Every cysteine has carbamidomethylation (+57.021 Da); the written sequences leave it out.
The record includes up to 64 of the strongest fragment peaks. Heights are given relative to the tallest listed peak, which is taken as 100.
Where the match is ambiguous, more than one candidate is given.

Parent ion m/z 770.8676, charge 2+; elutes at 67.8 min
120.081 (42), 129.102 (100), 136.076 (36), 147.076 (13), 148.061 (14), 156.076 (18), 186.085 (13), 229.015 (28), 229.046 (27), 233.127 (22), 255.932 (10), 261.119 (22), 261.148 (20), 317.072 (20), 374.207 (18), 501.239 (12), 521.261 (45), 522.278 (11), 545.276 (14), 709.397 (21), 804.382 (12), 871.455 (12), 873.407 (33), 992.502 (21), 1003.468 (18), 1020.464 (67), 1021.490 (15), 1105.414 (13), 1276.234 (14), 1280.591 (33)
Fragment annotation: 148.061: y1+ +E, 261.148: y2+ +L, 521.261: y4+ +PY, 873.407: b9+, 1020.464: b10+ +F, 1280.591: b12+ +PY, 374.207: internal PYL, 120.081: immonium F, 136.076: immonium Y
Proposed peptide: KVGSGDTNNFPYLE
Confidence: 90%
Formula: C68H101N17O24 | Calculated monoisotopic mass: 1539.7205 Da | Precursor error: +0.1 ppm | Cleavages seen: 4 of 13 | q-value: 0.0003 | Protein: N-acetylneuraminate-9-phosphate synthase (NANS, Q9NR45) | Species: Homo sapiens | Residues whose order the peaks leave open: K1-N9, P11-Y12

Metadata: Taxonomy: Homo sapiens. The sample: material: frontal cortex; clinical group: Alzheimer's disease. Digestion enzyme: Lys-N. Mass spectrometer: Orbitrap Eclipse. Fragmentation method: HCD.